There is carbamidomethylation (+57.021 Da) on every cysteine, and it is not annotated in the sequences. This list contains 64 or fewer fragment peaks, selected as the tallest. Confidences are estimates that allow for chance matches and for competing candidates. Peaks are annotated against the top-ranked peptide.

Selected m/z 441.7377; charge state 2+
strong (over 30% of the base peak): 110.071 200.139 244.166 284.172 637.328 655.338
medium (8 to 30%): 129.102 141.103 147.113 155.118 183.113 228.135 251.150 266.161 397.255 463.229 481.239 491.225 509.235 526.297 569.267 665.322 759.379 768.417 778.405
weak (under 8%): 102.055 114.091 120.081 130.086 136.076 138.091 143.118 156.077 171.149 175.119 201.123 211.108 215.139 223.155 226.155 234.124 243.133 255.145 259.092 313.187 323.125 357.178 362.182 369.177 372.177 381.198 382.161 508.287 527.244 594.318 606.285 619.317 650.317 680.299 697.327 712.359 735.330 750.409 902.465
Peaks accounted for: 102.055 is immonium E, 110.071 is immonium H, 129.102 is y1-H2O, 130.086 is y1-NH3, 147.113 is y1, 200.139 is a2, 211.108 is b2-NH3, 215.139 is internal IE-CO, 223.155 is internal LH-CO, 228.135 is b2, 243.133 is internal IE, 251.150 is internal LH, 259.092 is internal EE, 266.161 is y2-H2O, 284.172 is y2, 357.178 is b3, 372.177 is internal IEE, 397.255 is y3, 508.287 is y4-H2O, 509.235 is internal EELH, 526.297 is y4, 637.328 is y5-H2O, 655.338 is y5, 750.409 is y6-H2O, 768.417 is y6
Peptide: NIEELHK (99%)
PTMs: none; Elemental formula: C38H63N11O13; Intensity explained: 59%; Precursor neutral mass: 881.461 Da; Stretches of unproven order: none

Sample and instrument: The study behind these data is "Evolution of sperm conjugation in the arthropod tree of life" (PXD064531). Sample conditions: organism: Cuerna striata; material: spermatostyles (pooled from several males); extract: SDS-PAGE gel slice, in-gel tryptic digest; fraction: gel slice 3. Proteolytic enzyme: trypsin. Instrument for these spectra: Orbitrap Fusion Lumos.